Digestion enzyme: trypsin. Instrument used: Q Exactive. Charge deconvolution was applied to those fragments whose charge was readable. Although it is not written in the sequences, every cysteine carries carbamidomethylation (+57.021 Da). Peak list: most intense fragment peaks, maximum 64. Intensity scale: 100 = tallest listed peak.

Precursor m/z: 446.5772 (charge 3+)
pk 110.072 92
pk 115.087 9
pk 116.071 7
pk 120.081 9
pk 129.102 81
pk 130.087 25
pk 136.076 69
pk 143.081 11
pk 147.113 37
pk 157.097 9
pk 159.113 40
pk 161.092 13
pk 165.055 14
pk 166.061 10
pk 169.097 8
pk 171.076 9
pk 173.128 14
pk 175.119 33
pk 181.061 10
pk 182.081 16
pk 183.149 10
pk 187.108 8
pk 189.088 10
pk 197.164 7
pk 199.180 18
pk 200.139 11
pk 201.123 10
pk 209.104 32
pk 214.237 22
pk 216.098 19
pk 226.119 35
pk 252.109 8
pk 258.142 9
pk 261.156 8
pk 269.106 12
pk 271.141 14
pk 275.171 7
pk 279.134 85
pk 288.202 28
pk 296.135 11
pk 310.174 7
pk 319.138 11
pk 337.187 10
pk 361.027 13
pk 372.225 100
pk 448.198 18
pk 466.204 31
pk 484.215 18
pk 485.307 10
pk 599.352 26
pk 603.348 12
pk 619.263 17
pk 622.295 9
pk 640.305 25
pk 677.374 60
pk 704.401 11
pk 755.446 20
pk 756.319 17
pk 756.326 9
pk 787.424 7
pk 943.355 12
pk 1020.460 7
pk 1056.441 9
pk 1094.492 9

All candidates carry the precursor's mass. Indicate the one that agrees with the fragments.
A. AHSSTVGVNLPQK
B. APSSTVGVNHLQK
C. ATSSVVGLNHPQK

Answer: A, AHSSTVGVNLPQK. Compare the matched b and y ions: 10 for A, 3 for B and 3 for C.

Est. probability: 99%
Fragment matches:
110.072,immonium H
129.102,y1-18
130.087,y1-17
147.113,y1
209.104,b2
258.142,y2-17
271.141,internal GVN
275.171,y2
296.135,b3
372.225,y3
466.204,b5-18
484.215,b5
485.307,y4
599.352,y5
622.295,b7-18
640.305,b7
755.446,y7